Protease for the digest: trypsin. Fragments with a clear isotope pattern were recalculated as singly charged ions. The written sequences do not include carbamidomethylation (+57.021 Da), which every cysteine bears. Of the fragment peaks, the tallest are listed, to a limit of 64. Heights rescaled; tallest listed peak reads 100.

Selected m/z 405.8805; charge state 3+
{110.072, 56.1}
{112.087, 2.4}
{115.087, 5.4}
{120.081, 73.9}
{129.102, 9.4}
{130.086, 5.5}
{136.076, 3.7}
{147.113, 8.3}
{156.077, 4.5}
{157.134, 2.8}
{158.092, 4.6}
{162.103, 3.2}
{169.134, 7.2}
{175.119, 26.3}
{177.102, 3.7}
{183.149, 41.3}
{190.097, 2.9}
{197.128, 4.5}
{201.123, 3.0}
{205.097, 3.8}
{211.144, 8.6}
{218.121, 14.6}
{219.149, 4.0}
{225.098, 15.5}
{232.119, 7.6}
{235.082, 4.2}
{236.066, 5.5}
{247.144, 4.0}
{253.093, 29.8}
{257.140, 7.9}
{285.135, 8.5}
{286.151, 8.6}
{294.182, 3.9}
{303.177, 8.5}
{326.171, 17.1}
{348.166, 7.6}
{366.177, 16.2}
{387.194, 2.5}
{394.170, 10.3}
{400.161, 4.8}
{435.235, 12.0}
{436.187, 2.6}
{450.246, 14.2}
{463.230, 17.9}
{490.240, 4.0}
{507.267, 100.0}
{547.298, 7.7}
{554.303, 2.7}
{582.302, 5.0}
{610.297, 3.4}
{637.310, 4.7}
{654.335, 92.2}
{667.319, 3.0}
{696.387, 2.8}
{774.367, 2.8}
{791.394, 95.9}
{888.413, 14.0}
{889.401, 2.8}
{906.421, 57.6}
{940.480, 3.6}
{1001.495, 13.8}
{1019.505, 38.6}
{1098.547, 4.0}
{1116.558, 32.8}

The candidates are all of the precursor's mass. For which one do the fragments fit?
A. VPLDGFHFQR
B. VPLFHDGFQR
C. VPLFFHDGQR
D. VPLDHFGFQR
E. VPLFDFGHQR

Choice D (VPLDHFGFQR).

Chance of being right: 99%
Peak labels: 110.07 is immonium H, 112.09 is immonium R-NH3, 120.08 is immonium F, 158.09 is y1-NH3, 169.13 is a2, 175.12 is y1, 177.10 is internal-FG-CO, 183.15 is internal-PL-CO, 197.13 is b2, 205.10 is internal-FG, 211.14 is internal-PL, 225.10 is internal-DH-CO, 253.09 is internal-DH, 257.14 is internal-HF-CO, 285.14 is internal-HF, 286.15 is y2-NH3, 303.18 is y2, 326.17 is internal-PLD, 366.18 is internal-LDH, 400.16 is internal-DHF, 450.25 is y3, 463.23 is internal-PLDH, 490.24 is y4-NH3, 507.27 is y4, 610.30 is internal-PLDHF, 637.31 is y5-NH3, 654.34 is y5, 667.32 is internal-PLDHFG, 774.37 is y6-NH3, 791.39 is y6, 888.41 is y7-H2O, 889.40 is y7-NH3, 906.42 is y7, 1001.50 is y8-H2O, 1019.51 is y8, 1098.55 is y9-H2O, 1116.56 is y9